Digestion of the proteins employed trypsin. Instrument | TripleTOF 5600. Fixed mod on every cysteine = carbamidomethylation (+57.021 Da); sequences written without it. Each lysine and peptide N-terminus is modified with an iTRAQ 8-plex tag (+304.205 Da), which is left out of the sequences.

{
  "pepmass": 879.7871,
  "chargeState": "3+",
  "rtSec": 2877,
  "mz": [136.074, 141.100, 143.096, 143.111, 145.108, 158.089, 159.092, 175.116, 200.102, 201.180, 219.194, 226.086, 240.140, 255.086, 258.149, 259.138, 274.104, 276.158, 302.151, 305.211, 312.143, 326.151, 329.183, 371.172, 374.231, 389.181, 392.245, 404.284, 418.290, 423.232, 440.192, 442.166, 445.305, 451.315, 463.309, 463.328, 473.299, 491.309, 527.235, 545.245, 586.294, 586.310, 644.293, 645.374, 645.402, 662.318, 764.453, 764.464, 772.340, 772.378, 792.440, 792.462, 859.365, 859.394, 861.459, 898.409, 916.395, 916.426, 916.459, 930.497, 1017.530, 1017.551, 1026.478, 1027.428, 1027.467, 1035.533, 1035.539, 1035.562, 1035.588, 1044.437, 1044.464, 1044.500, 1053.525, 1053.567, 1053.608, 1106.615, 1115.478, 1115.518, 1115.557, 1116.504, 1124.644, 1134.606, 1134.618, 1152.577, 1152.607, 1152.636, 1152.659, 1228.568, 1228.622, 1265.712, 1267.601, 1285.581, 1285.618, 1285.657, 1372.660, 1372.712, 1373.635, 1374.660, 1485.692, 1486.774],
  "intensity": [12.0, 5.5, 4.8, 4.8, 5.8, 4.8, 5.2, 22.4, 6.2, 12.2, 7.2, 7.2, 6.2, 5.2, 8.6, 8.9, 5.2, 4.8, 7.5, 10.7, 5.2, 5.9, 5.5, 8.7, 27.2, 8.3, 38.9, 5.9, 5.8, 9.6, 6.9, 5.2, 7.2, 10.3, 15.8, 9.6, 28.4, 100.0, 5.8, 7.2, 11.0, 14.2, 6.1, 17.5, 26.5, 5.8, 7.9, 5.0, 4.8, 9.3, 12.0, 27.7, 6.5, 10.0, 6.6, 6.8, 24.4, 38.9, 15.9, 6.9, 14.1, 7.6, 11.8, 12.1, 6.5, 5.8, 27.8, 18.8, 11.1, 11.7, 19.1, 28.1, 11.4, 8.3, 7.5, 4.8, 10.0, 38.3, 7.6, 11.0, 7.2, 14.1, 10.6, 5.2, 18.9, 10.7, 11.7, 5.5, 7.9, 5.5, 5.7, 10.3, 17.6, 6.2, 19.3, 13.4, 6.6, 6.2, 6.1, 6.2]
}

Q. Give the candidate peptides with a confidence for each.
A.
1. SVPGFSSSVISGLAQGSGEYFTR, probability 99%

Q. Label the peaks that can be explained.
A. {"immonium Y": 136.074, "y1": 175.116, "internal AQ": 200.102, "y2-NH3": 259.138, "internal SGE": 274.104, "internal PGF": 302.151, "intact tag": 305.211, "internal SGLA": 329.183, "internal PGFS": 389.181, "b1": 392.245, "y3": 423.232, "a2": 463.309, "b2-H2O": 473.299, "b2": 491.309, "y4": 586.294, "a5": 764.464, "b5": 792.462, "y7": 859.394, "y8-H2O": 898.409, "y8": 916.426, "y9-H2O": 1026.478, "y9-NH3": 1027.467, "b8-H2O": 1035.539, "y9": 1044.464, "b8": 1053.567, "y10": 1115.518, "b9-H2O": 1134.606, "b9": 1152.607, "b10": 1265.712, "y12-H2O": 1267.601, "y12": 1285.618, "y13": 1372.660}